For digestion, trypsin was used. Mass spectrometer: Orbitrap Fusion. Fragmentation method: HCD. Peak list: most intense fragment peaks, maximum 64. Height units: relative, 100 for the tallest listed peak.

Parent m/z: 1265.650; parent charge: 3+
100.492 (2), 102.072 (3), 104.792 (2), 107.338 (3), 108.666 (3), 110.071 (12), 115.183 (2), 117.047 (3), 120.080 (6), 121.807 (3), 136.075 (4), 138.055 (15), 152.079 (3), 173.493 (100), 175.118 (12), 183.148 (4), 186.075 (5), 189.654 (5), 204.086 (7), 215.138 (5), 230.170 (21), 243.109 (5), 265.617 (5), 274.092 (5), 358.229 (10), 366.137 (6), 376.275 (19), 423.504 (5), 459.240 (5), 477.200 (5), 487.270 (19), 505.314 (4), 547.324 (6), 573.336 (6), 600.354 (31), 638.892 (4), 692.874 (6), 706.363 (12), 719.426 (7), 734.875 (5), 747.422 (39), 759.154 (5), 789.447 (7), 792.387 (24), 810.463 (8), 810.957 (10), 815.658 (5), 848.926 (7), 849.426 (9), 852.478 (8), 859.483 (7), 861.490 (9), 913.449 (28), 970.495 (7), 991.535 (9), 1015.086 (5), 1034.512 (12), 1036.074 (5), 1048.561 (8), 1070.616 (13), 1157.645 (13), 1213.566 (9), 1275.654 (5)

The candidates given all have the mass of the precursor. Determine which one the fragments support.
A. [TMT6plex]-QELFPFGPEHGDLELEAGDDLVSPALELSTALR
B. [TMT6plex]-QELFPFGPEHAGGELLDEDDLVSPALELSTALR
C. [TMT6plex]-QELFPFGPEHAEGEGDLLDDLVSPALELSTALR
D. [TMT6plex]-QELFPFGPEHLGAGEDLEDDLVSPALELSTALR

A. How many b and y ions match? 18 for A, 13 for B, 13 for C and 13 for D.

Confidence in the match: very strong, 99%
Fragment annotation: y1 at 175.118, y5 at 547.324, y7 at 789.447, y10 at 1070.616, y11 at 1157.645, b1 at 358.229, b2 at 487.270, b3 at 600.354, b4 at 747.422, b6 at 991.535, b7 at 1048.561, b10 2+ at 706.363, b11 2+ at 734.875, b12 2+ at 792.387, b13 2+ at 848.926, b14 2+ at 913.449, b16 2+ at 1034.512, b20 2+ at 1213.566, a4 at 719.426, Imm-H at 110.071, Imm-F at 120.080, intact tag at 230.170, b13 2+ M+1 at 849.426